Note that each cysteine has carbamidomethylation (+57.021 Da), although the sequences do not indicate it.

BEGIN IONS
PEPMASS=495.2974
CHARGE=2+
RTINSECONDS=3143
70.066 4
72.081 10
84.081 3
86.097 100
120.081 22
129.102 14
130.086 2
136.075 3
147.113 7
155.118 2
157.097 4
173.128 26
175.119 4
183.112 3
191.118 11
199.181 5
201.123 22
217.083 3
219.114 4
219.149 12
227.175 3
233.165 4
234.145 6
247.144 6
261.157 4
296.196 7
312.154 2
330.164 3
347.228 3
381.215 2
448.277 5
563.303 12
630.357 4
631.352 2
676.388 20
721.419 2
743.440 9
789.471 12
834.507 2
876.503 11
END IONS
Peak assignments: 84.08 -> K-NH3 immonium; 86.10 -> L/I immonium; 129.10 -> y1-H2O; 130.09 -> y1-NH3; 147.11 -> y1; 173.13 -> a2; 183.11 -> b2-H2O; 199.18 -> IL-CO internal; 201.12 -> b2; 217.08 -> DT internal; 227.18 -> IL internal; 234.15 -> y2; 296.20 -> b3-H2O; 312.15 -> LDT-H2O internal; 330.16 -> LDT internal; 347.23 -> y3; 448.28 -> y4; 563.30 -> y5; 676.39 -> y6; 789.47 -> y7; 876.50 -> y8
What it could be:
1. LSILDTLSK [high, 99%]
Modifications: none | Elemental formula: C44H80N10O15 | Calculated mass: 988.5805 Da | Intensity explained: 71% | Bonds covered: 8 of 8 | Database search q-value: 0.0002 | From protein: 26S proteasome non-ATPase regulatory subunit 2 (PSYICH_LOCUS4281, A0A9P0CR93) | Organism: Psylliodes chrysocephalus | Precursor neutral mass: 988.580 Da | Order not fixed by the main ion series: none

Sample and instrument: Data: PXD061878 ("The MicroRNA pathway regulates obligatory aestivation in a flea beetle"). Source organism: Psylliodes chrysocephalus. Experimental condition: material: whole body, adult females (pool of 4). Protease used: trypsin. Recorded with HCD fragmentation (instrument: Q Exactive).